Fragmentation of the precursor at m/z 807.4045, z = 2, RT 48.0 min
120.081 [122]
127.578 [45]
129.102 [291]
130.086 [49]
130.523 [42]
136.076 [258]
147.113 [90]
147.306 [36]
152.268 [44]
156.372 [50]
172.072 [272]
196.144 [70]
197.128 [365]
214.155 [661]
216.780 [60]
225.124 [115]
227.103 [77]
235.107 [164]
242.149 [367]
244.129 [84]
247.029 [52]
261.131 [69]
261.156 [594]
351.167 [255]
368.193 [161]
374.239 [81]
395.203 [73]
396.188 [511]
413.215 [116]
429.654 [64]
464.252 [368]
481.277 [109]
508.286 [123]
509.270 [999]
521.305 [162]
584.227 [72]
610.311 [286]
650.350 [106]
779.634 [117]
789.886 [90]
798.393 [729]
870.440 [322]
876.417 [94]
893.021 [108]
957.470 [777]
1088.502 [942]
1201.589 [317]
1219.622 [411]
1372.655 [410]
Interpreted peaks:
147.113  y1
261.156  y2
374.239  y3
521.305  y4
650.350  y5
870.440  y7
957.470  y8
1088.502  y9
1201.589  y10
1372.655  y12
242.149  b2
413.215  b4
129.102  y1-H2O
130.086  y1-NH3
244.129  y2-NH3
225.124  b2-NH3
395.203  b4-H2O
396.188  b4-NH3
508.286  b5-H2O
509.270  b5-NH3
214.155  a2
798.393  precursor-H2O++
172.072  int GN
120.081  immonium F
136.076  immonium Y
Sequence: QLGNIMSGYEFINK
Confidence: 99%
Molecular formula: C72H112N18O22S; Calculated mass: 1612.7919 Da; Precursor error: +1.6 ppm; Matched intensity: 73%; Backbone bonds with an ion: 10 of 13; Source protein: Tyrosine--tRNA ligase, mitochondrial (YARS2, Q9Y2Z4); Neutral mass: 1612.794 Da; Order not fixed by the main ion series: Q1-L2, G3-N4, G8-Y9

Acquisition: The sample was taken from Homo sapiens. Fragmentation method: HCD.